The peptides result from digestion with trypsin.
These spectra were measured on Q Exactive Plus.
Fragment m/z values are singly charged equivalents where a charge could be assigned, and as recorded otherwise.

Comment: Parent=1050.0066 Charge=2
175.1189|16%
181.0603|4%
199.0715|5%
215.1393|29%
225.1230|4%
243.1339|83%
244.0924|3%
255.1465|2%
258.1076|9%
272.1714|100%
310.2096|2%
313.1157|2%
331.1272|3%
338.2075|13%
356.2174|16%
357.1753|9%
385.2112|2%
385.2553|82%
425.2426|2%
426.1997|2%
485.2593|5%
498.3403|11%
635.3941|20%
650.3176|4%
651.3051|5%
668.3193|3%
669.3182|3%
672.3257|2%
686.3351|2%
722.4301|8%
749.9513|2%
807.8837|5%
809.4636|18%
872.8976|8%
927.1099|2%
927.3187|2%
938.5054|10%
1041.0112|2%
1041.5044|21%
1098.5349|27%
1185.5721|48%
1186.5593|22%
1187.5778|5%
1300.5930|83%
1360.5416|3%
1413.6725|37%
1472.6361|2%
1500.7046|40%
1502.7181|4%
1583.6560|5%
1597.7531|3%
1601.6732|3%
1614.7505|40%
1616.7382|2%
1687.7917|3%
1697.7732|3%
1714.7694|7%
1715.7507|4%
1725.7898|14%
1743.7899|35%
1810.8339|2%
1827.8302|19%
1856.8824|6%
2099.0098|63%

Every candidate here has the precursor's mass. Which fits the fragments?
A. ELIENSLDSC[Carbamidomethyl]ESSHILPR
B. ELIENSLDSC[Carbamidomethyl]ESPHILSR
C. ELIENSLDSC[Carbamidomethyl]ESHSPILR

(A)
Match counts for b and y ions: 24 for A, 17 for B and 19 for C.

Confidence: 0.99
Peak annotations: 175.12 [y1], 215.14 [a2], 225.12 [b2-H2O], 243.13 [b2], 244.09 [internal-EN], 255.15 [y2-NH3], 272.17 [y2], 313.12 [internal-ENS-H2O], 331.13 [internal-ENS], 338.21 [b3-H2O], 356.22 [b3], 357.18 [internal-IEN], 385.26 [y3], 485.26 [b4], 498.34 [y4], 635.39 [y5], 668.32 [b6-H2O], 686.34 [b6], 722.43 [y6], 807.88 [y14 2+], 809.46 [y7], 938.51 [y8], 1098.53 [y9], 1185.57 [y10], 1300.59 [y11], 1413.67 [y12], 1500.70 [y13], 1583.66 [b14-H2O], 1601.67 [b14], 1614.75 [y14], 1714.77 [b15], 1725.79 [y15-H2O], 1743.79 [y15], 1827.83 [b16], 1856.88 [y16], 2099.01 [parent]